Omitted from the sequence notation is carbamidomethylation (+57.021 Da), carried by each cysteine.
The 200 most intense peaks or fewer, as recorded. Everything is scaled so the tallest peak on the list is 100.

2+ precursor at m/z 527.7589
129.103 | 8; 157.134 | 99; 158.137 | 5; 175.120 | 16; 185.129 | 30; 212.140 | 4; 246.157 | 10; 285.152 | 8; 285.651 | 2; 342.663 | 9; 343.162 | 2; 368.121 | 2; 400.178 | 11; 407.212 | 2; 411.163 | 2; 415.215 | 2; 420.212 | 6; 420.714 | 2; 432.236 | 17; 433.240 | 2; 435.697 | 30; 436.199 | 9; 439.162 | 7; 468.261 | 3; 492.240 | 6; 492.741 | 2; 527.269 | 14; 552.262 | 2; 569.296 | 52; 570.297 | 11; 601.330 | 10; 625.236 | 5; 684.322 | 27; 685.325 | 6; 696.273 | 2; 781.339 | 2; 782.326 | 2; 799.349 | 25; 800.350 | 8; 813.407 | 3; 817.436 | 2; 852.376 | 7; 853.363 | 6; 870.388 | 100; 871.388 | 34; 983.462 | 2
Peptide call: AIADDHWAR
P(correct): 0.99
Modified residues: none | Molecular formula: C46H67N15O14 | Error: +3.8 ppm | Matched intensity: 89% | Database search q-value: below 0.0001 | Observed mass: 1053.503 Da | Order not fixed by the main ion series: none
Peak labels: 157.134 [a2] | 158.137 [a2 isotope] | 175.120 [y1] | 185.129 [b2] | 246.157 [y2] | 285.152 [y4^2] | 285.651 [y4^2 isotope] | 342.663 [y5^2] | 343.162 [y5^2 isotope] | 368.121 [int. DDH] | 400.178 [y6^2] | 432.236 [y3] | 433.240 [y3 isotope] | 435.697 [y7^2] | 436.199 [y7^2 isotope] | 439.162 [int. ADDH] | 492.240 [y8^2] | 492.741 [y8^2 isotope] | 569.296 [y4] | 570.297 [y4 isotope] | 684.322 [y5] | 685.325 [y5 isotope] | 781.339 [y6-H2O] | 782.326 [y6-NH3] | 799.349 [y6] | 800.350 [y6 isotope] | 852.376 [y7-H2O] | 853.363 [y7-NH3] | 870.388 [y7] | 871.388 [y7 isotope]

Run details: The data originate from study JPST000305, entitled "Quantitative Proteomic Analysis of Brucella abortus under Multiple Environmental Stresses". The origin of the sample is Brucella abortus. The sample: strain: 104-M; material: cells. Peptides were produced with trypsin as the protease. The instrument used was Q Exactive.